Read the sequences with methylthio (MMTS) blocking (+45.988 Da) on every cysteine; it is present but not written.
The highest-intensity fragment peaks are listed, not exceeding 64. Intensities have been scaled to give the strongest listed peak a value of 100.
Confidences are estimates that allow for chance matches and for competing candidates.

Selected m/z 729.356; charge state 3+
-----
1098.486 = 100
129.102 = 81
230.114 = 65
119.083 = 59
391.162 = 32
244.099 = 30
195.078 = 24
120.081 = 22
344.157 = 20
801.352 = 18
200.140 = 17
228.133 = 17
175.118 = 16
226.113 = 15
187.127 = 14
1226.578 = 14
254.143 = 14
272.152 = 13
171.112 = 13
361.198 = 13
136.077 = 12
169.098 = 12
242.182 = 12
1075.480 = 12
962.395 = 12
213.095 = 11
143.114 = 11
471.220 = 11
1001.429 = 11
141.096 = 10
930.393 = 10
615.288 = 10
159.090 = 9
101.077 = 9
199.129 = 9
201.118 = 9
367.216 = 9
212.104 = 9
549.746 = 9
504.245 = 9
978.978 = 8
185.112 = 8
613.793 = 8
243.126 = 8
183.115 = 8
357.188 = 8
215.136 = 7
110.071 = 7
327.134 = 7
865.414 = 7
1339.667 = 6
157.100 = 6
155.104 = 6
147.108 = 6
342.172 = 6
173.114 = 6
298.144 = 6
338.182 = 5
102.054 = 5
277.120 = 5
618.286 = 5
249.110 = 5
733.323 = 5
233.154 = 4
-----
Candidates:
- TQNINEFLKPAEGENYYR - 0.99
Elemental formula: C97H144N26O32; Matched intensity: 43%; Backbone bonds with an ion: 12 of 17; Protein match: Hyaluronan/mRNA-binding protein domain-containing protein (KY290_033075, A0ABQ7TZ83); Organism: Solanum tuberosum; Measured neutral mass: 2185.046 Da
Annotated peaks: 102.054 -> imm. E | 120.081 -> imm. F | 136.077 -> imm. Y | 175.118 -> y1 | 212.104 -> b2-H2O | 230.114 -> b2 | 338.182 -> y2 | 344.157 -> b3 | 391.162 -> int NEF | 471.220 -> int NINE | 504.245 -> int INEF | 549.746 -> y9++ | 613.793 -> y10++ | 615.288 -> y4 | 801.352 -> y6 | 865.414 -> y14++ | 930.393 -> y7 | 978.978 -> y16++ | 1001.429 -> y8 | 1098.486 -> y9 | 1226.578 -> y10 | 1339.667 -> y11

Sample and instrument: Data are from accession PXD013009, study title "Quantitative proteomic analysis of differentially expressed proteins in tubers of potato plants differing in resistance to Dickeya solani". Source organism: Solanum tuberosum. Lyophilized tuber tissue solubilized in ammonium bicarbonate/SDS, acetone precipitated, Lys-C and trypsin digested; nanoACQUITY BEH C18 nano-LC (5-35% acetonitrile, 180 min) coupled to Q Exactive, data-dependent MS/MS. Recorded for this sample: material: tuber tissue. Protease for the digest: trypsin. Data were collected on Q Exactive.